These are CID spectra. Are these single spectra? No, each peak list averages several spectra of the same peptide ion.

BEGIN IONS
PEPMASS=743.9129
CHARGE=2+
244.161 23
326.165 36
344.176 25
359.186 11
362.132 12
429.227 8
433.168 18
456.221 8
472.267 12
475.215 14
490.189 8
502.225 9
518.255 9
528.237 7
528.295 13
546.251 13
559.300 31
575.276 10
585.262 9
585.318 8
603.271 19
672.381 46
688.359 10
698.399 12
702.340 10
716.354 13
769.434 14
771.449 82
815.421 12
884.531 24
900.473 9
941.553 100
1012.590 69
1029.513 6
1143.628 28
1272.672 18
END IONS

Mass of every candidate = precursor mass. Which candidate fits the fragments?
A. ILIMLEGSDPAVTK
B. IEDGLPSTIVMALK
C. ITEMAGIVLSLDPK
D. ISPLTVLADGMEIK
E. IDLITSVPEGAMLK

C.

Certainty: 0.99
Annotation: {"y2 +PK": 244.161, "y3 +D": 359.186, "y4 +L": 472.267, "y5 +S": 559.300, "y6 +L": 672.381, "y7 +V": 771.449, "y8 +I": 884.531, "y9 +G": 941.553, "y10 +A": 1012.590, "y11 +M": 1143.628, "y12 +E": 1272.672, "b3 +ITE": 344.176, "b4 +M": 475.215, "b5 +A": 546.251, "b6 +G": 603.271, "b7 +I": 716.354, "b8 +V": 815.421, "b3-H2O": 326.165, "b5-H2O": 528.237, "b6-H2O": 585.262, "a5": 518.255, "a6": 575.276, "a7": 688.359, "internal-TEM": 362.132, "internal-LSLD": 429.227, "internal-TEMA": 433.168}